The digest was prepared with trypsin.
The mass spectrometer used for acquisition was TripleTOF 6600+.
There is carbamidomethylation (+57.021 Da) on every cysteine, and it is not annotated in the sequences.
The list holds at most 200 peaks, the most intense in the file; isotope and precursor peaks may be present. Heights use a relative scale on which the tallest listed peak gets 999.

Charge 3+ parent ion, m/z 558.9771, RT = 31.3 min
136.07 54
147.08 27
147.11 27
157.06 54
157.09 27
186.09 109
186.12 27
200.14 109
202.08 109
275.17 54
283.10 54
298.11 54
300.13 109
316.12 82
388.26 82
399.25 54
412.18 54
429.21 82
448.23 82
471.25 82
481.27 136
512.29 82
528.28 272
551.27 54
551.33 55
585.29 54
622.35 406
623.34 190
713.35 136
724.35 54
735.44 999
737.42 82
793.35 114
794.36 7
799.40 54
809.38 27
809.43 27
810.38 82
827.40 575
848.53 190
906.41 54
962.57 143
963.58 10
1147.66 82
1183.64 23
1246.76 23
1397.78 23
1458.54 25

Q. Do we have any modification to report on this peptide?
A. Modifications to report: none.

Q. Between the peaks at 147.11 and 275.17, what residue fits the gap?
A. With a residue mass of 128.06, glutamine (Q) matches the gap of 128.06.

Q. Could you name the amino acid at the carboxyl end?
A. Lysine, i.e. K.

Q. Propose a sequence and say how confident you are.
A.
1. NSNLVGQNIIAYLQK	0.99

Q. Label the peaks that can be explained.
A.
147.11 y1
275.17 y2
388.26 y3
551.33 y4
622.35 y5
735.44 y6
848.53 y7
962.57 y8
1147.66 y10
737.42 y13^2+
316.12 b3
429.21 b4
528.28 b5
585.29 b6
713.35 b7
827.40 b8
186.12 y3-17^2+
298.11 b3-18
412.18 b4-17
809.38 b8-18
810.38 b8-17
799.40 a8
186.09 int(GQ)
300.13 int(GQN)
136.07 Imm-Y
963.58 y8 isotope

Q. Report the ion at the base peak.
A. The peak at m/z 735.44 comes from y6, that is, the last 6 residues (IAYLQK), charge 1+.